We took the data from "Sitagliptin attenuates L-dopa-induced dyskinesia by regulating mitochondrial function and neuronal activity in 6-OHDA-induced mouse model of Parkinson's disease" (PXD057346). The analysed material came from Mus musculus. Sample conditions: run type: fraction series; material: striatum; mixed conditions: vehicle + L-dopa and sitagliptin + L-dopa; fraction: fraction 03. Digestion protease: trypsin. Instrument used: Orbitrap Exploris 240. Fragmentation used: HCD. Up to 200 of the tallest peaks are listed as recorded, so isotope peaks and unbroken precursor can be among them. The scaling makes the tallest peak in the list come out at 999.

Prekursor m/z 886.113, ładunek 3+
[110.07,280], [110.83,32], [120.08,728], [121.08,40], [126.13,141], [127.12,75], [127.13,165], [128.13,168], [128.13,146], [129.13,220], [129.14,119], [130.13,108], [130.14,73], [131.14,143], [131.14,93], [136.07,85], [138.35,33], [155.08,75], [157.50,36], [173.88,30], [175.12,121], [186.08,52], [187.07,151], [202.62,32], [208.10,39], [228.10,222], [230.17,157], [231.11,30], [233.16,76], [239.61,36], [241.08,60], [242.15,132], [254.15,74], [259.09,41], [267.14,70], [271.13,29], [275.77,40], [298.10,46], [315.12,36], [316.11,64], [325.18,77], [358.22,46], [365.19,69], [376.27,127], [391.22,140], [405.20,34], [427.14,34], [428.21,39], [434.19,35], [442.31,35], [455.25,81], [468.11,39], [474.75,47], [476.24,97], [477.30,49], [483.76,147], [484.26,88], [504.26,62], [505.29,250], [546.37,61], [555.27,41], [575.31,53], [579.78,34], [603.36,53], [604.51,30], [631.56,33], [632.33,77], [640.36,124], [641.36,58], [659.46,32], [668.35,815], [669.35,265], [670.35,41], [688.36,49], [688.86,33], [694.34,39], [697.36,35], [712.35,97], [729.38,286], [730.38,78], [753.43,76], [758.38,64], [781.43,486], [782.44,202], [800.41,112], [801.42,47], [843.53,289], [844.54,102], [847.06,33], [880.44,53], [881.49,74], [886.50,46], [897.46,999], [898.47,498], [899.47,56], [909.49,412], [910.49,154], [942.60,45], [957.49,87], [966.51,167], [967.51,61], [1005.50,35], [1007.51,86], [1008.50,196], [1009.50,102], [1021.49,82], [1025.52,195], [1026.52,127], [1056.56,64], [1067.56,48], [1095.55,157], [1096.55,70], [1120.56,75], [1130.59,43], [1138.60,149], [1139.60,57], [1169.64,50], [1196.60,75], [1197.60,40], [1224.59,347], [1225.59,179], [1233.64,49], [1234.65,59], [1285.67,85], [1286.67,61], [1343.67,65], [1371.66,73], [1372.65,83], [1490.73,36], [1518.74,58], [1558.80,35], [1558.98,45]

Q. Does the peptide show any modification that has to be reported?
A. Yes, the peptide is modified: a TMT 6/10/11-plex tag on the N-terminus.

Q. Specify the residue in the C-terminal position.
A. Arginine, i.e. R.

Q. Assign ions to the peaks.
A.
y9: 897.46
b4: 668.35
immonium F: 120.08
y9 M+1: 898.47
b5: 781.43
b6: 909.49
b9: 1224.59
y7: 729.38
b4 M+1: 669.35
b3: 505.29
tag reporter: 129.13
b5 M+1: 782.44
y10-NH3: 1008.50
y10: 1025.52
b9 M+1: 1225.59
tag reporter: 128.13
b7: 966.51
tag reporter: 127.13
b8: 1095.55
whole tag: 230.17
b6 M+1: 910.49
int(GE): 187.07
y11: 1138.60
tag reporter: 128.13
tag reporter: 131.14
tag reporter: 126.13
int(LQ): 242.15
y10 M+1: 1026.52
a4: 640.36
y1: 175.12
tag reporter: 129.14
y8: 800.41
tag reporter: 130.13
y10-NH3 M+1: 1009.50
y4: 476.24
y7-NH3: 712.35
tag reporter: 131.14
y10-H2O: 1007.51
immonium Y: 136.07
y12: 1285.67
b10 M+1: 1372.65
y7 M+1: 730.38
int(APGV): 325.18
y6: 632.33
a5: 753.43
tag reporter: 127.12
int(PG): 155.08
a9: 1196.60
int(PGV): 254.15
a6: 881.49
b10: 1371.66
tag reporter: 130.14
b8 M+1: 1096.55
y7++: 365.19
int(GEE): 316.11
y10-H2O++: 504.26
b7 M+1: 967.51
y12 M+1: 1286.67
int(EE-H2O): 241.08
a4 M+1: 641.36
y11 M+1: 1139.60
y9 M+2: 899.47
p-NH3+++: 880.44
y5: 575.31
int(QG): 186.08
a3: 477.30
a8: 1067.56
y8 M+1: 801.42
b2: 358.22
int(GEE-H2O): 298.10
int(EE): 259.09
b4 M+2: 670.35
int(PGVATE): 555.27
immonium F M+1: 121.08
a9 M+1: 1197.60
int(LQGE): 428.21
int(QGE): 315.12
y3: 405.20

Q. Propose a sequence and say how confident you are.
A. {"(+229.16)-GAFYLQGEEFFIQPAPGVATER": "99%"}